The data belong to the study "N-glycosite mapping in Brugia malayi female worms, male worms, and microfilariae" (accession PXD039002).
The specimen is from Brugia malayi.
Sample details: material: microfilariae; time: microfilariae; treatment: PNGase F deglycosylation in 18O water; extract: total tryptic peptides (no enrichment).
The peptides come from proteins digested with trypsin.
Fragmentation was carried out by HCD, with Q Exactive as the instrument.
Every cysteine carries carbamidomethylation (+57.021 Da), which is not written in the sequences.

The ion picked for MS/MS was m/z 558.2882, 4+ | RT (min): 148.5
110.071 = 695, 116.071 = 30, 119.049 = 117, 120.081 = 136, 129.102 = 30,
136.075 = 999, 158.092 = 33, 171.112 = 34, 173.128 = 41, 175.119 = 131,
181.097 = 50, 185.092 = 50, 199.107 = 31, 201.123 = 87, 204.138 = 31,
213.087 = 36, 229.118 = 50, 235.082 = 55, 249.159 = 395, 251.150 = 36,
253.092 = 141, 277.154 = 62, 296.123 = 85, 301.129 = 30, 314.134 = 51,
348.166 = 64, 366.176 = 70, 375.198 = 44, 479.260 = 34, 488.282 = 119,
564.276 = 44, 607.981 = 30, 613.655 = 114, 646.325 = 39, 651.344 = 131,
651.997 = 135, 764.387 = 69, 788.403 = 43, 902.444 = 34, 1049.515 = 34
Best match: YIDPTLHDLLFNHYLAER (confidence 99%)
Modifications: none
Molecular formula: C104H152N26O29
Calculated monoisotopic mass: 2229.1219 Da
Matched intensity: 90%
Bonds covered: 10 of 17
Protein match: Mitochondrial glycoprotein (Bma-cri-3, A0A4E9F3S9)
Position in protein: 190-207
Organism: Brugia malayi
Order taken from the database: Y1-I2, P4-L6, H7-L10, A16-E17
Marked peaks: 110.071 = imm H, 120.081 = imm F, 136.075 = imm Y, 158.092 = y1-NH3, 171.112 = int. PT-CO, 175.119 = y1, 181.097 = int. PT-H2O, 185.092 = int. DP-CO, 199.107 = int. PT, 201.123 = int. ID-CO, 213.087 = int. DP, 229.118 = int. ID, 249.159 = a2, 251.150 = int. LH, 253.092 = int. HD, 277.154 = b2, 296.123 = int. DPT-H2O, 301.129 = int. HY, 314.134 = int. DPT, 366.176 = int. LHD, 375.198 = y3, 479.260 = int. LHDL, 488.282 = y4, 564.276 = int. PTLHD, 613.655 = y15+++, 651.344 = y5, 651.997 = y16+++, 764.387 = y12++, 788.403 = y6, 902.444 = y7, 1049.515 = y8